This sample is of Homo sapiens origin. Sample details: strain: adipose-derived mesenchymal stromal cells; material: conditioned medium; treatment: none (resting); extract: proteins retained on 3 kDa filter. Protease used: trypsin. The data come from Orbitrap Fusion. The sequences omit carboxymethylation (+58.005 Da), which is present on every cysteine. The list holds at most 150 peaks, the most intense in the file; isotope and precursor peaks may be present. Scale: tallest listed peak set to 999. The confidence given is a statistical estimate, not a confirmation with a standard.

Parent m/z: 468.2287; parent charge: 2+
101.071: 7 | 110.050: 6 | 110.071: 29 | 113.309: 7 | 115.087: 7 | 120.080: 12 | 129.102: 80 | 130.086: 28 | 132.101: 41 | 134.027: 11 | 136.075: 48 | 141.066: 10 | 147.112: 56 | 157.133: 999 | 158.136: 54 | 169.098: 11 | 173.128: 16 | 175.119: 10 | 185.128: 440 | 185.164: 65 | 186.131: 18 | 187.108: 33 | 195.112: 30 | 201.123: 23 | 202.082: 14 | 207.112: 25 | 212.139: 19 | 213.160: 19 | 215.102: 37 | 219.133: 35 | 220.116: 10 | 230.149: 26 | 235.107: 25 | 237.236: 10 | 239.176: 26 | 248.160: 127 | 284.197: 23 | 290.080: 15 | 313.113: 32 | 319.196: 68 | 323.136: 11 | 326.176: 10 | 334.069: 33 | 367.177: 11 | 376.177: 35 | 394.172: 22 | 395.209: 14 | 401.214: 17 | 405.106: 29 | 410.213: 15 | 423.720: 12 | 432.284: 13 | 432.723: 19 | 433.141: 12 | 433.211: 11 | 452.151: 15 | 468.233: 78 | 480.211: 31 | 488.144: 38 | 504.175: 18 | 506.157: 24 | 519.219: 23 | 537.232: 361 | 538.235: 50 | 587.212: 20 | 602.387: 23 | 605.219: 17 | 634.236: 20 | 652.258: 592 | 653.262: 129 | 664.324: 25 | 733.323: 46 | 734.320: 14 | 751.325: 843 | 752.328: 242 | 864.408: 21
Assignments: y1 at 147.11; y2 at 248.16; y3 at 319.20; y4 at 480.21; y5 at 537.23; y6 at 652.26; y7 at 751.33; y8 at 864.41; b2 at 185.13; b3 at 284.20; y1-18 at 129.10; y1-17 at 130.09; y2-18 at 230.15; y5-18 at 519.22; y7-18 at 733.32; a2 at 157.13; int. LV-28 at 185.16; int. VD-28 at 187.11; int. LV at 213.16; int. VD at 215.10; int. GCA at 290.08; int. DGC at 334.07; int. DGCA at 405.11; a2 isotope at 158.14; b2 isotope at 186.13; y5 isotope at 538.24; y6 isotope at 653.26; y7-18 isotope at 734.32; y7 isotope at 752.33
Candidate sequences: {"ALVDGCATK": "99%"}
Modifications: only the fixed ones
Calculated monoisotopic mass: 934.4430 Da
Error: -0.1 ppm
Share of listed intensity explained: 83%
Cleavages seen: 8 of 8
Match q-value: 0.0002
Taxon: Homo sapiens
Order not shown by the fragments: none